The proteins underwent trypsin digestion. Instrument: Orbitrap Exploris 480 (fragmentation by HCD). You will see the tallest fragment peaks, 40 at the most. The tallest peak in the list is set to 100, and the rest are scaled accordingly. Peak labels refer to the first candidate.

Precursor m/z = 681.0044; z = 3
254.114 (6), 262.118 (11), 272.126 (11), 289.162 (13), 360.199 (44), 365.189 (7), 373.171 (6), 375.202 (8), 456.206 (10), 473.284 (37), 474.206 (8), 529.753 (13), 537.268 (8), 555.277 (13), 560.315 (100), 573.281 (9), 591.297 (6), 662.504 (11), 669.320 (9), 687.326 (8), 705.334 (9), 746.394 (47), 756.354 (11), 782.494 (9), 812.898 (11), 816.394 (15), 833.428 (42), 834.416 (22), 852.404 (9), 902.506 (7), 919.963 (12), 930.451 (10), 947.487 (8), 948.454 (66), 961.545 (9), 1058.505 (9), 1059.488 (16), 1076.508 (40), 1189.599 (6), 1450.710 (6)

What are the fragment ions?
560.32 y5, 948.45 y8, 746.39 y6, 360.20 y3, 833.43 y7, 1076.51 y9, 473.28 y4, 1059.49 y9-NH3, 816.39 y7-NH3, 289.16 y2, 529.75 y9-H2O++, 919.96 y17++, 272.13 b3-H2O, 262.12 int(GGF), 930.45 y8-H2O, 852.40 b9, 1058.51 y9-H2O, 375.20 int(GGFL), 947.49 b10-H2O, 687.33 b8-H2O, 365.19 y6-NH3++, 1189.60 y10, 1450.71 y13, 373.17 b4-H2O, 591.30 b6

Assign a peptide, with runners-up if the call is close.
1. TTSTTVGGFLQDSWSIANR (confidence 99%)

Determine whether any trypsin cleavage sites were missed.
Zero missed sites.

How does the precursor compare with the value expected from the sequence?
m/z calculated: 681.0044. Resulting error: +0.1 ppm.